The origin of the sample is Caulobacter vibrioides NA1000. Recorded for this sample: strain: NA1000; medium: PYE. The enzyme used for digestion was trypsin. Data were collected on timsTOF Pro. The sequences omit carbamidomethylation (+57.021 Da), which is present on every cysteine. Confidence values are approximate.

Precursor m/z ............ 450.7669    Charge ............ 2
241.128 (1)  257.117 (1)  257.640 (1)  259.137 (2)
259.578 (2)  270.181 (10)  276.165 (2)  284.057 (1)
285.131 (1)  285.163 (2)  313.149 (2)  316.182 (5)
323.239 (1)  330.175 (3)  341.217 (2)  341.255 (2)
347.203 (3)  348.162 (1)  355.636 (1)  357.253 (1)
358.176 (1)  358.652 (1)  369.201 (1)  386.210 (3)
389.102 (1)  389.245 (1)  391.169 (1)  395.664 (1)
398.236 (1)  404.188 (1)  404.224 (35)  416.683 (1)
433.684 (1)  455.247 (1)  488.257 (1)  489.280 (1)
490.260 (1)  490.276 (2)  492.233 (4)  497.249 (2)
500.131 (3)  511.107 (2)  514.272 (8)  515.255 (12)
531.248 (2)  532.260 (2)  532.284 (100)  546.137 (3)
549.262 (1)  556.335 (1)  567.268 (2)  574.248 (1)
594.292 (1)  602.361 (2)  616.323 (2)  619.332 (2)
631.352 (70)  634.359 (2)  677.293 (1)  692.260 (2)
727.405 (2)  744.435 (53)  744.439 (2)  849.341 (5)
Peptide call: GVLVQGATR [0.99]
Formula: C38H69N13O12; Monoisotopic mass: 899.5189 Da; Precursor error: +0.4 ppm; Share of listed intensity explained: 80%; Backbone bonds with an ion: 6 of 8; Protein match: DNA ligase (ligA, B8H5Y7); Position in protein: 140-148; Taxon: Caulobacter vibrioides; Precursor neutral mass: 899.519 Da; Order taken from the database: G1-V2, T8-R9
Ion assignments: 276.17 y2; 347.20 y3; 404.22 y4; 532.28 y5; 631.35 y6; 316.18 y6^2+; 744.44 y7; 270.18 b3; 259.14 y2-17; 330.18 y3-17; 386.21 y4-18; 514.27 y5-18; 515.26 y5-17; 257.64 y5-18^2+; 727.41 y7-17; 341.22 LVQ internal; 398.24 LVQG internal